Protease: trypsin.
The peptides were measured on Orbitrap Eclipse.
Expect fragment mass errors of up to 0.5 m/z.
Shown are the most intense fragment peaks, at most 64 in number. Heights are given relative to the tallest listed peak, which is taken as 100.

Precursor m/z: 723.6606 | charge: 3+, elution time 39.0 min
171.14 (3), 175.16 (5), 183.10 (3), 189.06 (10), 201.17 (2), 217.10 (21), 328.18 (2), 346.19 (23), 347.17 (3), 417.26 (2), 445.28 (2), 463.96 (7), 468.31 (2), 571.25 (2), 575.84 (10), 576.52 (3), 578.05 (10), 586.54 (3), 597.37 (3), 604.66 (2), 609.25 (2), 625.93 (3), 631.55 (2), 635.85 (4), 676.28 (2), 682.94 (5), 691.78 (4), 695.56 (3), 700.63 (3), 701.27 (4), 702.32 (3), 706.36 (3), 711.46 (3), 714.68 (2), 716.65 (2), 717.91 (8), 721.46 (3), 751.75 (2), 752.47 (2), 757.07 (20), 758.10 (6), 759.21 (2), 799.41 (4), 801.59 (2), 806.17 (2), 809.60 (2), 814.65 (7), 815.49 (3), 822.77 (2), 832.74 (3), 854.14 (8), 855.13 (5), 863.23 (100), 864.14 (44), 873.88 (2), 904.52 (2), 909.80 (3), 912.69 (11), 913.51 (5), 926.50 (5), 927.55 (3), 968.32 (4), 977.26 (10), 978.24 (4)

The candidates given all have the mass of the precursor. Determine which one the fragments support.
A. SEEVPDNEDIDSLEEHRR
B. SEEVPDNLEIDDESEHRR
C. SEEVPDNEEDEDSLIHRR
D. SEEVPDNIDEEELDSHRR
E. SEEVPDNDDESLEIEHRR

A - SEEVPDNEDIDSLEEHRR. Looking at matched b and y ions, we get 14 for A, 11 for B, 11 for C, 10 for D and 11 for E.

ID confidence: confident
Identified fragments: 175.16 y1 | 189.06 a2 | 217.10 b2 | 328.18 b3-H2O | 346.19 b3 | 445.28 b4 | 468.31 y3 | 575.84 y14 3+ | 578.05 y9 2+ | 597.37 y4 | 757.07 y12 2+ | 863.23 y14 2+ | 912.69 y15 2+ | 926.50 y7 | 927.55 y7 isotope | 977.26 y16 2+